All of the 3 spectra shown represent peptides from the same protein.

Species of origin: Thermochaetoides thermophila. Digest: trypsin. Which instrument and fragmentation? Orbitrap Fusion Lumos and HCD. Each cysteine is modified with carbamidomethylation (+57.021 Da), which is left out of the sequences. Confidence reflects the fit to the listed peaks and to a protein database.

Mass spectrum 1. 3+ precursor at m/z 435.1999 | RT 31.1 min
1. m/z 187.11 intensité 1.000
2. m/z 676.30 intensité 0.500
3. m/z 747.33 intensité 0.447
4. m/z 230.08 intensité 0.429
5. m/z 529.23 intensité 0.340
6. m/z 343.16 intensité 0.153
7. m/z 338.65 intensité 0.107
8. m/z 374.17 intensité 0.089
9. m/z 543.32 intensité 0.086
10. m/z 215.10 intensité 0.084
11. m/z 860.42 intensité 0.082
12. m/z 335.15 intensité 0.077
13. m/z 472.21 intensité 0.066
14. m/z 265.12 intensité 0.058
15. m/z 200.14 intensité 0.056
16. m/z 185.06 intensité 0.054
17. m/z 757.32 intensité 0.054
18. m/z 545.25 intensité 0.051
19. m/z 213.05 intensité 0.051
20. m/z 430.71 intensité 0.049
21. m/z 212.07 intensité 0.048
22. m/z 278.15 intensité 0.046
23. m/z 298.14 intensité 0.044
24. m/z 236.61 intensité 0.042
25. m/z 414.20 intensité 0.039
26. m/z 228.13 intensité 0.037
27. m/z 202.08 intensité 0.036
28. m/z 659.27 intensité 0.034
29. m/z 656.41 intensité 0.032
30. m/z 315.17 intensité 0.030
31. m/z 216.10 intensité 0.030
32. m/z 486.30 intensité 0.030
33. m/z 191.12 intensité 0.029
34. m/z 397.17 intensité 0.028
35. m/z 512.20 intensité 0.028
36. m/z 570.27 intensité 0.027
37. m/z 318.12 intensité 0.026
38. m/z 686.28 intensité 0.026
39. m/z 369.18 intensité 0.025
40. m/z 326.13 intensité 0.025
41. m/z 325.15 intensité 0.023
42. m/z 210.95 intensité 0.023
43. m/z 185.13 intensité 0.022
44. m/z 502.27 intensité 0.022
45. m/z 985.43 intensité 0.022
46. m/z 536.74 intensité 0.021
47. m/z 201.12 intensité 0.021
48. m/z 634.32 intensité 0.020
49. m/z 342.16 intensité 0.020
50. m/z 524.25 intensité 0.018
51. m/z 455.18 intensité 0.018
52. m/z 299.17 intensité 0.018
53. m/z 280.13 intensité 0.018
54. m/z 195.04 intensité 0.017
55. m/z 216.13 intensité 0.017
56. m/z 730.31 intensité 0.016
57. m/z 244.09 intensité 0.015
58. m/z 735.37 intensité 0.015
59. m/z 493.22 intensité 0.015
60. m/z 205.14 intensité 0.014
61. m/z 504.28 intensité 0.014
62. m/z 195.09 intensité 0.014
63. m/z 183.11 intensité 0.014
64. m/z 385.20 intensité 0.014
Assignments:
185.13,int. LA
187.11,a2
195.09,int. GH
200.14,int. NL-CO
202.08,int. DN-CO
215.10,b2
228.13,int. NL
230.08,int. DN
236.61,y3^2+
265.12,y4^2+
299.17,int. NLA
318.12,y2-NH3
335.15,y2
338.65,y5^2+
342.16,int. FGH
343.16,int. DNL
374.17,y6^2+
414.20,int. DNLA
430.71,y7^2+
455.18,y3-NH3
472.21,y3
512.20,y4-NH3
529.23,y4
536.74,y9-NH3^2+
545.25,y9^2+
659.27,y5-NH3
676.30,y5
730.31,y6-NH3
747.33,y6
860.42,y7
Proposed sequence: DVDNLAFGHCR - 99%

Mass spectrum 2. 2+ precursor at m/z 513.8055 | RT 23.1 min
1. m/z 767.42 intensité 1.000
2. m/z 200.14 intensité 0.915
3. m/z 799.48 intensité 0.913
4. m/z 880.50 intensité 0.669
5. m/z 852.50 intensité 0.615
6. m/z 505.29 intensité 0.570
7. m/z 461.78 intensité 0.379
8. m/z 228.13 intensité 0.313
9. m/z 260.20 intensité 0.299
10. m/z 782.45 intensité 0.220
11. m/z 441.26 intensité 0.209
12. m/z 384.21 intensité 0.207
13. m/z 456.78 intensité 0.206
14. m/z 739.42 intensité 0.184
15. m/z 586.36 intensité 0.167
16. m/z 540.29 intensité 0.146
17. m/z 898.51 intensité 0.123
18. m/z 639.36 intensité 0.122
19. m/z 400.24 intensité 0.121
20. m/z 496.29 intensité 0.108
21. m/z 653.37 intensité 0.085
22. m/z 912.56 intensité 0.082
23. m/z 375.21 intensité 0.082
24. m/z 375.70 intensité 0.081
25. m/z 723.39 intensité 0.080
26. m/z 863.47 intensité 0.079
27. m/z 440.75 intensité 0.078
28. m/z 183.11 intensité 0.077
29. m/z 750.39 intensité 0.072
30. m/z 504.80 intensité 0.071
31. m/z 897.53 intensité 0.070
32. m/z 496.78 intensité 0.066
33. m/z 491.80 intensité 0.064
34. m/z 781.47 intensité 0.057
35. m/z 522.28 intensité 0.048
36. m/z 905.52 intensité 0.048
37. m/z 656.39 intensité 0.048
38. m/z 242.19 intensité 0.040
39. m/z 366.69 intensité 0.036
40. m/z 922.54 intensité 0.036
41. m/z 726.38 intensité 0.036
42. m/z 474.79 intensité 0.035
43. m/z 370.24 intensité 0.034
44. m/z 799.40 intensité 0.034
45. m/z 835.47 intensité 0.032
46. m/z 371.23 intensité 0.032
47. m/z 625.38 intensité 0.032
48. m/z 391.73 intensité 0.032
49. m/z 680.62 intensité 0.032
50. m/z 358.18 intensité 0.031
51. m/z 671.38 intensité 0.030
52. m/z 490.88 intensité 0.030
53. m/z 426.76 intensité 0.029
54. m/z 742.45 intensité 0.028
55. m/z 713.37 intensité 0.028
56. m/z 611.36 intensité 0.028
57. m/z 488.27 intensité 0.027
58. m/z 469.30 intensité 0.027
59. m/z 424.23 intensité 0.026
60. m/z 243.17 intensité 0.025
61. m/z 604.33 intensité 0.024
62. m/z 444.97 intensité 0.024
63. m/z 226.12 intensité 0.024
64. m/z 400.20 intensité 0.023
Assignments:
200.14,a2
228.13,b2
242.19,y2-H2O
243.17,y2-NH3
260.20,y2
370.24,y3-H2O
371.23,y3-NH3
375.21,b7-H2O^2+
375.70,b7-NH3^2+
384.21,b7^2+
391.73,y7-NH3^2+
400.24,y7^2+
424.23,b4-NH3
440.75,b8^2+
441.26,b4
456.78,y8^2+
504.80,parent-H2O^2+
505.29,parent-NH3^2+
586.36,y5
611.36,a6
639.36,b6
739.42,a7
742.45,y6
750.39,b7-NH3
767.42,b7
781.47,y7-H2O
782.45,y7-NH3
799.48,y7
852.50,a8
863.47,b8-NH3
880.50,b8
912.56,y8
Proposed sequence: NLGRPTQIK - 99%

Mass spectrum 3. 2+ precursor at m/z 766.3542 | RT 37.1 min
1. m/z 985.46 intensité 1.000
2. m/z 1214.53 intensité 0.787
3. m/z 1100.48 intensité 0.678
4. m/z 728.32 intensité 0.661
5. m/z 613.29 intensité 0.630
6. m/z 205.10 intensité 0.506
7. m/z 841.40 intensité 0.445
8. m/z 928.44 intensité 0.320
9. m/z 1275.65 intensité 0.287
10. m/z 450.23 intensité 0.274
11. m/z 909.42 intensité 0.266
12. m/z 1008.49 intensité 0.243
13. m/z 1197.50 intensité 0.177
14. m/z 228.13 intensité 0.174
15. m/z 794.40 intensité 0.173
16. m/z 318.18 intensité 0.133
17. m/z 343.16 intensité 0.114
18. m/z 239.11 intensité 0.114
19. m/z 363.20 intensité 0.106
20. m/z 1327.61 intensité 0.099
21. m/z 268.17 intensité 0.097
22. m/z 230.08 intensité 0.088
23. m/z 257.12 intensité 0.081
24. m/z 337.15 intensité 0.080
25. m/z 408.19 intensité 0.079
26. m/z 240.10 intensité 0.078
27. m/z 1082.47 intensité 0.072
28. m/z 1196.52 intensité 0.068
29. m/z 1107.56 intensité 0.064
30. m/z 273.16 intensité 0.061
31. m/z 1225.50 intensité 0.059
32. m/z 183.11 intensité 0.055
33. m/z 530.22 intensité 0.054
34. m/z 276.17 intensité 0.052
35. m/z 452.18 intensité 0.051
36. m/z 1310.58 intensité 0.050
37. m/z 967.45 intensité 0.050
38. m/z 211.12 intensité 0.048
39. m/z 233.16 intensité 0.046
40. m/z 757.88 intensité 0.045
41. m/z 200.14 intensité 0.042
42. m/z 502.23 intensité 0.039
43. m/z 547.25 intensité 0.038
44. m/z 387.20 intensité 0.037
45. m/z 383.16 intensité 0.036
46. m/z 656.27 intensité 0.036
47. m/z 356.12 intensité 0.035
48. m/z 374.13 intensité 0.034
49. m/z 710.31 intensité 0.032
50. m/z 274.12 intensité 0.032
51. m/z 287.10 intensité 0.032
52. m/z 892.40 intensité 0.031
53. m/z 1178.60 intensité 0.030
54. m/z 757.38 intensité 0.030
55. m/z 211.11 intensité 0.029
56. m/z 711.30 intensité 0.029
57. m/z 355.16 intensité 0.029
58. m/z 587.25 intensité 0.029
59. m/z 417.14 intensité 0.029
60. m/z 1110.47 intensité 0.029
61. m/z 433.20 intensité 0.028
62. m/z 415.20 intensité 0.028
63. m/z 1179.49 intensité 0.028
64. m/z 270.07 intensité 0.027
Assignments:
200.14,int. LN-CO
205.10,b2
228.13,int. LN
230.08,int. ND
276.17,y2
287.10,int. NDG
318.18,b3
343.16,int. LND
363.20,y3
374.13,int. NDGS
415.20,b4-NH3
433.20,y4-NH3
450.23,y4
530.22,b5-NH3
547.25,b5
587.25,b6-NH3
613.29,y5
710.31,y6-H2O
711.30,y6-NH3
728.32,y6
841.40,y7
928.44,y8
967.45,y9-H2O
985.46,y9
1082.47,b10
1100.48,y10
1196.52,y11-H2O
1197.50,y11-NH3
1214.53,y11
1310.58,y12-NH3
1327.61,y12
Proposed sequence: GFLNDGSIDYSSTR - 99%

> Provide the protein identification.
L-type lectin-like domain-containing protein (CTHT_0024750, G0S5M0, Chaetomium thermophilum).

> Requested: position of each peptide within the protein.
GFLNDGSIDYSSTR (146-159), DVDNLAFGHCR (160-170), NLGRPTQIK (175-183).

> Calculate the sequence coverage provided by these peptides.
8% of the sequence (34 out of 453 residues).